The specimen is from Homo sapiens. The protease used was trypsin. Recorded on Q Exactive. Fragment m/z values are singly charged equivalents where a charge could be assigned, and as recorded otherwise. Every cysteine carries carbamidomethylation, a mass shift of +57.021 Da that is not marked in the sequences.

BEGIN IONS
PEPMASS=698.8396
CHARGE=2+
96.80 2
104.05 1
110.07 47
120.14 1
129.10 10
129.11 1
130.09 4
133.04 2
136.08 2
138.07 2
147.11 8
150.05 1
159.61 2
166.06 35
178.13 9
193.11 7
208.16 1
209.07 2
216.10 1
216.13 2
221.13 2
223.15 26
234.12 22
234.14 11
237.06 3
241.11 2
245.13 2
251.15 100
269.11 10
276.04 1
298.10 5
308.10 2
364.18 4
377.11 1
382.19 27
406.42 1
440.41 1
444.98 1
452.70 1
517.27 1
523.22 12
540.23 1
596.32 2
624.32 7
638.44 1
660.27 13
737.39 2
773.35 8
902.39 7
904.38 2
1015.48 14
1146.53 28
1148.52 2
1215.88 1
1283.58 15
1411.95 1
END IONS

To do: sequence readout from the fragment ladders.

The precursor, m/z 698.8396 with charge state 2+, has neutral mass 1395.665 Da.

y ladder from the C-terminus, baseline water + proton = 19.018:
y1 147.11: +128.09 = K
y2 234.14: +87.03 = S
y4 523.22: +289.08 = possibly C(+57.02) + E (order not shown)
y5 660.27: +137.05 = H
y6 773.35: +113.08 = L/I
y7 902.39: +129.04 = E
y8 1015.48: +113.09 = L/I
y9 1146.53: +131.05 = M
y10 1283.58: +137.05 = H
From the last y ion to the whole peptide (MH+): 113.09 = L/I

Here is the b series, read from the N-terminus and starting from a proton (1.007):
b2 251.15: +250.14 = possibly H + L/I (order not shown)
b3 382.19: +131.04 = M
b5 624.32: +242.13 = possibly E + L/I, or K + N (order not shown)
b6 737.39: +113.07 = L/I

Sequence with mass gaps: LHMLELH[gap 289.08]SK. Leu and Ile weigh the same, so both are written L.

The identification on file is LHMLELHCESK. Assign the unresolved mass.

Gap 289.08 -> C[Carbamidomethyl]E (289.073)
Peptide mass: 1395.664 Da (calculated).

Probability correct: 99%
Fragment ions: 147.11 -> y1 +K; 234.14 -> y2 +S; 523.22 -> y4 +CE; 660.27 -> y5 +H; 773.35 -> y6 +L; 902.39 -> y7 +E; 1015.48 -> y8 +L; 1146.53 -> y9 +M; 1283.58 -> y10 +H; 251.15 -> b2 +LH; 382.19 -> b3 +M; 624.32 -> b5 +LE; 737.39 -> b6 +L; 129.10 -> y1-18; 130.09 -> y1-17; 216.13 -> y2-18; 364.18 -> b3-18; 223.15 -> a2; 596.32 -> a5; 241.11 -> int HM-28; 245.13 -> int ML; 269.11 -> int HM; 298.10 -> int HC; 377.11 -> int CES; 104.05 -> immonium M; 110.07 -> immonium H; 133.04 -> immonium C(cam)